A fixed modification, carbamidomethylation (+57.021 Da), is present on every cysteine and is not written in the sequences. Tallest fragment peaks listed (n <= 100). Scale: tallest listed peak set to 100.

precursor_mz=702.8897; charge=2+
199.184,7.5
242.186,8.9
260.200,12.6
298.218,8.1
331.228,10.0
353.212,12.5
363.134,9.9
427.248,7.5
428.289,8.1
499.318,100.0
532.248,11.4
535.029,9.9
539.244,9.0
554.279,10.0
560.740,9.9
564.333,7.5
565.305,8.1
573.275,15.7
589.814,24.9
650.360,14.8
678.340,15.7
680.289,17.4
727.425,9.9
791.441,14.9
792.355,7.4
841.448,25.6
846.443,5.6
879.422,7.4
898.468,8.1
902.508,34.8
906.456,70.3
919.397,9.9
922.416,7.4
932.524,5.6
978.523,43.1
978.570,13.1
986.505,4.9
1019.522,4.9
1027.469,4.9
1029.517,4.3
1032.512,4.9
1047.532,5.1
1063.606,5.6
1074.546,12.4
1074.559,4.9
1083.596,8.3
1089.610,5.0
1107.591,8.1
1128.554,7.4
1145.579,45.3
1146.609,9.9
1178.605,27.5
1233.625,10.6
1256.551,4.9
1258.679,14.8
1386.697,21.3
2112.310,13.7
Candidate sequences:
- LLAEHNLDPAAIK	confident, 99%
PTMs: none; Monoisotopic mass: 1403.7773 Da; Error: -8.8 ppm; Backbone bonds with an ion: 10 of 12; Observed mass: 1403.765 Da; Residues whose order the peaks leave open: P9-A10
Assignments: a2 = 199.18, y2-18 = 242.19, y2 = 260.20, b3 = 298.22, y3 = 331.23, PAAI internal = 353.21, b4 = 427.25, y5 = 499.32, y10^2 = 554.28, b5 = 564.33, b11^2 = 573.28, y11^2 = 589.81, a6 = 650.36, b6 = 678.34, y7 = 727.43, b7 = 791.44, y8 = 841.45, b8 = 906.46, y9 = 978.52, b9-17 = 986.51, b10 = 1074.56, y10-18 = 1089.61, y10 = 1107.59, b11-17 = 1128.55, b11 = 1145.58, y11 = 1178.61, b12 = 1258.68

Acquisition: This one is from Klebsiella pneumoniae subsp. pneumoniae KP5-1. Digest: trypsin. The peptides were measured on TripleTOF 5600.